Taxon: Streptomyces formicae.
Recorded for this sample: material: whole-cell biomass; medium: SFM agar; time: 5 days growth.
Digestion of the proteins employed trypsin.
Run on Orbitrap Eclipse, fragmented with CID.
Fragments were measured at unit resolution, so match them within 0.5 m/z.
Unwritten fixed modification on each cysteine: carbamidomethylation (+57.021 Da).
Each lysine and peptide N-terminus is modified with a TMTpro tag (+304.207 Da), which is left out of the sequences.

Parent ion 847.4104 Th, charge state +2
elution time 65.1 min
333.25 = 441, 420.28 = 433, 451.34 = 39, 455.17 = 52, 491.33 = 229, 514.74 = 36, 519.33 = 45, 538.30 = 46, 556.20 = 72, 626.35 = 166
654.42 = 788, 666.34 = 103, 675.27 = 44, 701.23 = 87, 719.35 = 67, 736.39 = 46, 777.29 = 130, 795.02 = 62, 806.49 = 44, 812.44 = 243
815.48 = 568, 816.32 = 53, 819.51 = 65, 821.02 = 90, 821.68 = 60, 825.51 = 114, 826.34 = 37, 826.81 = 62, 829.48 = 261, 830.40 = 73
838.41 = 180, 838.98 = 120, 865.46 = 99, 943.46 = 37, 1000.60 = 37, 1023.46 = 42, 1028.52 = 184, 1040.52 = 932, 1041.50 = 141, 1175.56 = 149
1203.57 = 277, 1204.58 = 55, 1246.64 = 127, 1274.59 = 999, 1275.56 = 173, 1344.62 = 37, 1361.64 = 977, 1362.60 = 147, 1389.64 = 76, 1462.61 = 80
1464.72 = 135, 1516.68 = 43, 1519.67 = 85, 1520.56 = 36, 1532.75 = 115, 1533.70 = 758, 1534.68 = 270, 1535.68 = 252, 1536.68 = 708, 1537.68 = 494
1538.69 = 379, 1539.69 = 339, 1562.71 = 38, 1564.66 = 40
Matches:
1) DAYPNYFADTGR 99%
Modified residues: only the fixed ones | Chemical formula: C70[13C]7H109N17[15N]2O24 | Calculated mass: 1692.8068 Da | Cleavages seen: 11 of 11 | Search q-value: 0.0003 | Protein's organism: Streptomyces formicae | Order taken from the database: none
Annotated peaks: y3 333.25 | b1 420.28 | b2 491.33 | y5 519.33 | a3 626.35 | b3 654.42 | y6 666.34 | y7-NH3 812.44 | y7 829.48 | y7 iso1 830.40 | parent-H2O++ 838.41 | b5 865.46 | y8 943.46 | a6 1000.60 | y9-NH3 1023.46 | b6 1028.52 | y9 1040.52 | y9 iso1 1041.50 | b7 1175.56 | y10 1203.57 | y10 iso1 1204.58 | b8 1246.64 | y11 1274.59 | y11 iso1 1275.56 | b9-NH3 1344.62 | b9 1361.64 | b9 iso1 1362.60 | b10 1462.61 | b11 1519.67 | b11 iso1 1520.56